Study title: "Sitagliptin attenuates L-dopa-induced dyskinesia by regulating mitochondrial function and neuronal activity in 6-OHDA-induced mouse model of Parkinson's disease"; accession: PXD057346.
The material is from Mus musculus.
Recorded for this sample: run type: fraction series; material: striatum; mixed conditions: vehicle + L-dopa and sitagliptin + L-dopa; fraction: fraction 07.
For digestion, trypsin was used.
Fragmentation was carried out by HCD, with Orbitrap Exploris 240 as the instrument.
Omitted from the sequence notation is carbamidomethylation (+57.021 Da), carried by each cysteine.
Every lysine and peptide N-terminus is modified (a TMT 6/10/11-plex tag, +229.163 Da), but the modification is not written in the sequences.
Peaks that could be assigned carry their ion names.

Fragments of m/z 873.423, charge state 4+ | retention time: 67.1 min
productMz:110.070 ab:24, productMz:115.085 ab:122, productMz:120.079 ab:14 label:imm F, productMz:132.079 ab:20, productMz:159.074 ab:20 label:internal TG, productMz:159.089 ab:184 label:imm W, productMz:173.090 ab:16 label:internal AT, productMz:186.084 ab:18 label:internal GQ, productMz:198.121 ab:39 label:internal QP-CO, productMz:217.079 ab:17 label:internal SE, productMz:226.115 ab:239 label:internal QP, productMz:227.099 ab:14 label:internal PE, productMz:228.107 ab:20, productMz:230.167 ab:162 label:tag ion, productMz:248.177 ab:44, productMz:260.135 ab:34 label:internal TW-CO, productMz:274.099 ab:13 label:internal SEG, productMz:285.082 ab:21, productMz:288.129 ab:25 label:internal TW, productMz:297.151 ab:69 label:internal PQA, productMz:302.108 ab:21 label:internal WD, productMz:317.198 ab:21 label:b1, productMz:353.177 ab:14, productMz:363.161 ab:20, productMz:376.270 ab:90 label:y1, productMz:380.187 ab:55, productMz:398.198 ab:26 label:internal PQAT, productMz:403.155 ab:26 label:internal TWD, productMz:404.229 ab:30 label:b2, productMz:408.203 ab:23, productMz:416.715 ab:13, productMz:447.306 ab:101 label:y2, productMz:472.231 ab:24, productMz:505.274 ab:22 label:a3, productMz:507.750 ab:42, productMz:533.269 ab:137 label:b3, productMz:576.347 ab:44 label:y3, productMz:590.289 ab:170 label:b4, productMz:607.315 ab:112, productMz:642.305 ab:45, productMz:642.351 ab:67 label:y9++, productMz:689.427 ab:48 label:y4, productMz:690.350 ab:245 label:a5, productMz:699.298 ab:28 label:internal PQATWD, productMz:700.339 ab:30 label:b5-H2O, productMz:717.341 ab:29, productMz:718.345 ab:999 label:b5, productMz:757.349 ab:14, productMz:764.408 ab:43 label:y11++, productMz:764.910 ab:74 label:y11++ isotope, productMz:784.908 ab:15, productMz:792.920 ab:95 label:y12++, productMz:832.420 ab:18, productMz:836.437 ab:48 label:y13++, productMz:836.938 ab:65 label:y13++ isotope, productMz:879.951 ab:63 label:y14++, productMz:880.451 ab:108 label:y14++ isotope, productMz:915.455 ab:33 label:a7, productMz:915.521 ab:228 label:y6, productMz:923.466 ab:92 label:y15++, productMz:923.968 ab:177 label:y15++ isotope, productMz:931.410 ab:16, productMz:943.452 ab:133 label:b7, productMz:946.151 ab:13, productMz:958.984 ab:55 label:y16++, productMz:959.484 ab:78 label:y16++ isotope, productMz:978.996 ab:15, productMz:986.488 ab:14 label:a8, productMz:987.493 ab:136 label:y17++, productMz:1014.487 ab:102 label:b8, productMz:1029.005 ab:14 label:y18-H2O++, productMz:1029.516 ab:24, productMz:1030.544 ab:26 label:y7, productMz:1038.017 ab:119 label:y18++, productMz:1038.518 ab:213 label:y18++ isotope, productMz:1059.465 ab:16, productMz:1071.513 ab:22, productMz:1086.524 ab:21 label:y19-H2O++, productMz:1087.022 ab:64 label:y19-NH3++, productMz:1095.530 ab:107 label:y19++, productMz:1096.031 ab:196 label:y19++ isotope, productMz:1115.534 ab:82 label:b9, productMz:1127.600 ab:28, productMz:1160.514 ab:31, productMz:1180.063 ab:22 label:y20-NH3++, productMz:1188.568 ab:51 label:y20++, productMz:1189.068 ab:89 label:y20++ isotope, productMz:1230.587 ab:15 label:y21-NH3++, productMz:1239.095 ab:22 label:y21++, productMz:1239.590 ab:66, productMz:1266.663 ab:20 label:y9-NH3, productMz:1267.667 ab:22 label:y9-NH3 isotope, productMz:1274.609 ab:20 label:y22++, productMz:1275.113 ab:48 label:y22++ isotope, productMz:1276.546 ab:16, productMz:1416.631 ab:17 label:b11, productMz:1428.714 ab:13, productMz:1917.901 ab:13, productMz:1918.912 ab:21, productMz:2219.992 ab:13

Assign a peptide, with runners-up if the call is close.
* SSEGQPQATWDTGASSSGPFPRDPELEAK [99%]

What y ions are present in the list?
y1, y2, y3, y4, y6, y7, y9, y11, y12, y13, y14, y15, y16, y17, y18, y19, y20, y21 and y22.

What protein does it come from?
SWI/SNF-related matrix-associated actin-dependent regulator of chromatin subfamily A-like protein 1 (Smarcal1, Q8BJL0), residues 132 to 160.

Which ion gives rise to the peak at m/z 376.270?
The signal at m/z 376.270 is annotated y1: the last residue (K), charge 1+.